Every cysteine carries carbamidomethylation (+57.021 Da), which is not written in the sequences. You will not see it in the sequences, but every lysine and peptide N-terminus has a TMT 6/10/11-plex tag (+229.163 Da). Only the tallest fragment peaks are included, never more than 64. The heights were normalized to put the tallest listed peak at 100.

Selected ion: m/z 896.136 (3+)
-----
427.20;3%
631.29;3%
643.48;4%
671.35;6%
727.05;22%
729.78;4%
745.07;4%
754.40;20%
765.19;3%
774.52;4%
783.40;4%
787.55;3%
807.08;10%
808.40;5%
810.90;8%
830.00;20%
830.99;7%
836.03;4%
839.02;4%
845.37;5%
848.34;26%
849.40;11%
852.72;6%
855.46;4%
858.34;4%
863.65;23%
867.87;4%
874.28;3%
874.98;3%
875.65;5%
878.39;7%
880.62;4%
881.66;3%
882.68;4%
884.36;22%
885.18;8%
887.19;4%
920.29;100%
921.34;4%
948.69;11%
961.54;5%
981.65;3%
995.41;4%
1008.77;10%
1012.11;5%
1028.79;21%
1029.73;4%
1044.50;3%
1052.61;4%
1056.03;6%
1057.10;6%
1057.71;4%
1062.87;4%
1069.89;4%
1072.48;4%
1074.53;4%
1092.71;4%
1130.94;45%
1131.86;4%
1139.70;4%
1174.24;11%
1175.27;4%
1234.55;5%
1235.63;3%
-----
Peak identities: 427.20 [y(4)], 631.29 [y(6) +GF], 848.34 [y(8) +GC], 961.54 [y(9) +I], 1074.53 [y(10) +L], 1234.55 [y(11) +C], 1008.77 [y(16)^2+], 671.35 [b(5)], 727.05 [b(10)^2+], 807.08 [b(11)^2+ +C], 863.65 [b(12)^2+ +L], 920.29 [b(13)^2+ +I], 948.69 [b(14)^2+ +G], 1028.79 [b(15)^2+ +C], 1130.94 [b(17)^2+ +GF], 1174.24 [b(18)^2+ +S], 849.40 [y(8) 13C], 1235.63 [y(11) 13C]
Rank 1: IDAAAPLDKVCLIGCGFSTGY
Assignment confidence: 99%
Chemical formula: C114[13C]8H194N26[15N]2O35S2
Monoisotopic mass: 2685.3912 Da
Intensity explained: 56%
Precursor neutral mass: 2685.386 Da
Residues whose order the peaks leave open: I1-A5, P6-V10, G16-F17, T19-Y21

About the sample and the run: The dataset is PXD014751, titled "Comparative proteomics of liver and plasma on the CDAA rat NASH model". In terms of species, the sample is from Rattus norvegicus. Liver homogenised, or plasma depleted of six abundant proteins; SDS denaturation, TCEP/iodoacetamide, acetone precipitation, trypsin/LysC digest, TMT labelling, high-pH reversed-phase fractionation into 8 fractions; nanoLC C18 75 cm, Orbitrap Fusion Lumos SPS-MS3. Sample conditions: strain: Han Wistar (RjHan:WI); time: 12 weeks on diet; diet: CDAA and CSAA animals mixed in one TMT plex. Digested with trypsin. The instrument in this experiment was Orbitrap Fusion Lumos; ions were fragmented by CID. Low-resolution MS/MS; allow 0.5 m/z on fragment masses.